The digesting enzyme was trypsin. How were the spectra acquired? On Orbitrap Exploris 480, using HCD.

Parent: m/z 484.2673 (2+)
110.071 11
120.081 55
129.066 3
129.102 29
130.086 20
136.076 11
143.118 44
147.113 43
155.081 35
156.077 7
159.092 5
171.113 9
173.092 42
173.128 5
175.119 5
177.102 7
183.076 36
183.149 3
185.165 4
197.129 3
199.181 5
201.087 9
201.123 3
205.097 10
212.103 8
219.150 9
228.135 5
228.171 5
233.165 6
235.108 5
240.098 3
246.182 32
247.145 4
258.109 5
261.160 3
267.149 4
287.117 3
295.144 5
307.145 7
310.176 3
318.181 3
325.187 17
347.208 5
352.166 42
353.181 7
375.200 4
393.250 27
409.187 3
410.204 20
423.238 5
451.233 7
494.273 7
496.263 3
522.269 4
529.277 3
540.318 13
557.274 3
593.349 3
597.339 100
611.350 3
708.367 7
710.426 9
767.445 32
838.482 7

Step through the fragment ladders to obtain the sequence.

Neutral precursor mass: 966.520 Da, from m/z 484.2673 at charge 2+.

y series (read from the C-terminus; start 19.018, water plus a proton):
y1 147.113: +128.095 = K
y2 246.182: +99.069 = V
y3 393.250: +147.068 = F
y4 540.318: +147.068 = F
y5 597.339: +57.021 = G
y6 710.426: +113.087 = L/I
y7 767.445: +57.019 = G
y8 838.482: +71.037 = A
From the final y ion to the full peptide (MH+): 129.05 = E

Start at 1.007 (a proton) and follow the b series from the N-terminus:
b2 201.087: +200.080 = a gap that fits A + E (order open)
b3 258.109: +57.022 = G

The matching peptide is EAGLGFFVK; 966.517 Da is its calculated mass. The masses do not tell L from I, so that choice is not read from the ladders.

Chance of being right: 99%
Labelled peaks: 120.08 imm(F), 129.07 internal AG, 129.10 y1-H2O, 130.09 y1-NH3, 143.12 internal GL-CO, 147.11 y1, 171.11 internal GL, 173.09 a2, 177.10 internal GF-CO, 183.08 b2-H2O, 201.09 b2, 205.10 internal GF, 219.15 internal FV-CO, 228.14 internal GLG, 228.17 y2-H2O, 240.10 b3-H2O, 246.18 y2, 247.15 internal FV, 258.11 b3, 267.15 internal FF-CO, 295.14 internal FF, 318.18 internal LGF, 352.17 internal GFF, 353.18 b4-H2O, 375.20 internal GLGF, 393.25 y3, 410.20 b5-H2O, 451.23 internal GFFV, 540.32 y4, 557.27 b6-H2O, 597.34 y5, 710.43 y6, 767.45 y7, 838.48 y8